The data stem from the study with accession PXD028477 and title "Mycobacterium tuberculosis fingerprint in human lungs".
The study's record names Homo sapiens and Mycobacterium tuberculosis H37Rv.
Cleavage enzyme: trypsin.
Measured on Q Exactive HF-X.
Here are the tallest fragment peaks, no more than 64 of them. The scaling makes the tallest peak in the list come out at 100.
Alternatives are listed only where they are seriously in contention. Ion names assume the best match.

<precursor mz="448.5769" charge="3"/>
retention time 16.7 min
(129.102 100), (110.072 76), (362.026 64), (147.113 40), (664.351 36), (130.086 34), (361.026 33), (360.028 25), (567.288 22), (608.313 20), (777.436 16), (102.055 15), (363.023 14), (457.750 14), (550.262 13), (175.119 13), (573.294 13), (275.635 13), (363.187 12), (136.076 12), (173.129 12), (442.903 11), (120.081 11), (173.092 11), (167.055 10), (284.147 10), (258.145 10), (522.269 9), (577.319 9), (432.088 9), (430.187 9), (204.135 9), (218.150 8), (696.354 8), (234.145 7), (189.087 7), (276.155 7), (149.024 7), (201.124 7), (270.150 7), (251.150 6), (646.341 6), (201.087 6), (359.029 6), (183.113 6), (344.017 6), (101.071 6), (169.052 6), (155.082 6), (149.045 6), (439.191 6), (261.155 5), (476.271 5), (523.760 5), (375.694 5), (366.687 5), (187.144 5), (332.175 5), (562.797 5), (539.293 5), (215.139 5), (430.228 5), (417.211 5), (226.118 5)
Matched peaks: 147.113 -> y_1 +K; 276.155 -> y_2 +E; 363.187 -> y_3 +S; 476.271 -> y_4 +L; 577.319 -> y_5 +T; 664.351 -> y_6 +S; 777.436 -> y_7 +L; 457.750 -> y_8(2+) +H; 522.269 -> y_9(2+) +E; 608.313 -> y_11(2+) +AT; 430.228 -> b_4; 567.288 -> b_5 +H; 284.147 -> b_5(2+); 129.102 -> y_1-18; 130.086 -> y_1-17; 258.145 -> y_2-18; 173.092 -> y_3-18(2+); 646.341 -> y_6-18; 183.113 -> b_2-17; 550.262 -> b_5-17; 275.635 -> b_5-17(2+); 332.175 -> b_6-17(2+); 375.694 -> b_7-17(2+); 539.293 -> a_5; 442.903 -> precursor-17(3+); 173.129 -> internal LS-28; 187.144 -> internal TL-28; 189.087 -> internal ST; 201.124 -> internal LS; 215.139 -> internal TL; 251.150 -> internal HL; 439.191 -> internal ATEH; 102.055 -> immonium E; 110.072 -> immonium H
Peptide: KATEHLSTLSEK [near certain]
Modified residues: none; Monoisotopic mass: 1342.7092 Da; Error: -0.3 ppm; Matched intensity: 63%; Observed mass: 1342.709 Da; Specificity: one end was not made by the enzyme; Order not shown by the fragments: A2-T3